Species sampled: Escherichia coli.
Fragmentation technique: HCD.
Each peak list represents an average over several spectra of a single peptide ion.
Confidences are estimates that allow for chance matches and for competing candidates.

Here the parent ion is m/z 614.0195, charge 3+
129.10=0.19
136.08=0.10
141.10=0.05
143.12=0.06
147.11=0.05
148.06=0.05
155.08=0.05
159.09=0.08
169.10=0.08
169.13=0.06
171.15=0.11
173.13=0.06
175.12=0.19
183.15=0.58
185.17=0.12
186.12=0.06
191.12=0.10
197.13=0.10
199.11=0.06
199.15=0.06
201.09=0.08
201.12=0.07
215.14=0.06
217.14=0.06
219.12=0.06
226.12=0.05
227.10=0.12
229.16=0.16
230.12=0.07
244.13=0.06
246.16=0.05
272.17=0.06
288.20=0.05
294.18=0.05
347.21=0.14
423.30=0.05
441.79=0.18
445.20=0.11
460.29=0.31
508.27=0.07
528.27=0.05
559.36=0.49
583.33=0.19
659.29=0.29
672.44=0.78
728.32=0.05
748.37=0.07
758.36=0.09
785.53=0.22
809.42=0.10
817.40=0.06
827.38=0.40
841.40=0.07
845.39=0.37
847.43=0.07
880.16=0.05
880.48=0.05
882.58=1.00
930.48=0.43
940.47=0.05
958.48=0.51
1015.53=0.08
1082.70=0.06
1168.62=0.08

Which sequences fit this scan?
1) WRSNDVSLPILVLTAR	99%

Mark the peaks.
{"159.09": "imm W", "173.13": "internal-SL-CO", "175.12": "y1+", "197.13": "internal-LT-H2O", "201.12": "internal-SL", "215.14": "internal-LT", "246.16": "y2+", "347.21": "y3+", "423.30": "internal-PILV", "441.79": "y8++", "460.29": "y4+", "528.27": "b9++", "559.36": "y5+", "659.29": "b5+", "672.44": "y6+", "758.36": "b6+", "785.53": "y7+", "817.40": "a7+", "827.38": "b7-H2O+", "845.39": "b7+", "882.58": "y8+", "930.48": "a8+", "940.47": "b8-H2O+", "958.48": "b8+", "1082.70": "y10+", "1168.62": "b10+"}

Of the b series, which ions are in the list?
b5, b6, b7, b8, b9 and b10.

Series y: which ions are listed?
y1, y2, y3, y4, y5, y6, y7, y8 and y10.